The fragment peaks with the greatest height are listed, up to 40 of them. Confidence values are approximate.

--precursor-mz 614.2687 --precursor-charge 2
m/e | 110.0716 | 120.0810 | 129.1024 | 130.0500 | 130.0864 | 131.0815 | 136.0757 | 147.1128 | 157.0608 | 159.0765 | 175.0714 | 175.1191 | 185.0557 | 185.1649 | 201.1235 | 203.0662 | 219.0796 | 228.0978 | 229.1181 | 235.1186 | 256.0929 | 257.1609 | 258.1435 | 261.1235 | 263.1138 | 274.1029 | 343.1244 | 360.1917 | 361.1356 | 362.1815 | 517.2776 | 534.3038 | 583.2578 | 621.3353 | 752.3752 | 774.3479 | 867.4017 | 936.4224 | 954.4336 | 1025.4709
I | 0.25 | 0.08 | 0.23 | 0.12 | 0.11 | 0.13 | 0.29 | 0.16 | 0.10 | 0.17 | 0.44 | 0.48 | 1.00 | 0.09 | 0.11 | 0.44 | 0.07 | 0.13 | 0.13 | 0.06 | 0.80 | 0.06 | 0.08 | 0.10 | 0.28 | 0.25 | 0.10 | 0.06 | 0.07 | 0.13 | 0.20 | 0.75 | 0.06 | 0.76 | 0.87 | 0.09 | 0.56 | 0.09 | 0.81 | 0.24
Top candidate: DSASDMSPYVR
Reliability: 0.99
Modified residues: none
Molecular formula: C50H78N14O20S
Cleavages seen: 7 of 10
Order not shown by the fragments: D1-S2, P8-V10
Fragment assignments: 131.0815 [internal SA-CO] | 136.0757 [immonium Y] | 159.0765 [internal SA] | 175.0714 [a2] | 175.1191 [y1] | 185.0557 [b2-H2O] | 203.0662 [b2] | 219.0796 [internal MS] | 256.0929 [b3-H2O] | 257.1609 [y2-NH3] | 261.1235 [internal PY] | 274.1029 [b3] | 343.1244 [b4-H2O] | 360.1917 [internal PYV] | 361.1356 [b4] | 517.2776 [y4-NH3] | 534.3038 [y4] | 621.3353 [y5] | 752.3752 [y6] | 867.4017 [y7] | 936.4224 [y8-H2O] | 954.4336 [y8] | 1025.4709 [y9]

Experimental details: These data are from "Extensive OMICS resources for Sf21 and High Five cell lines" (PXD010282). Organisms in this study: Spodoptera frugiperda and Trichoplusia ni. The sample: strain: Sf21; material: cells; extract: tryptic peptides, high pH reversed-phase prefractionated; method: MaxQuant Andromeda peak list, HCD FTMS. The enzyme used for digestion was trypsin. Peaks come from MaxQuant's processed lists, in which most multiply charged fragments are given as 1+.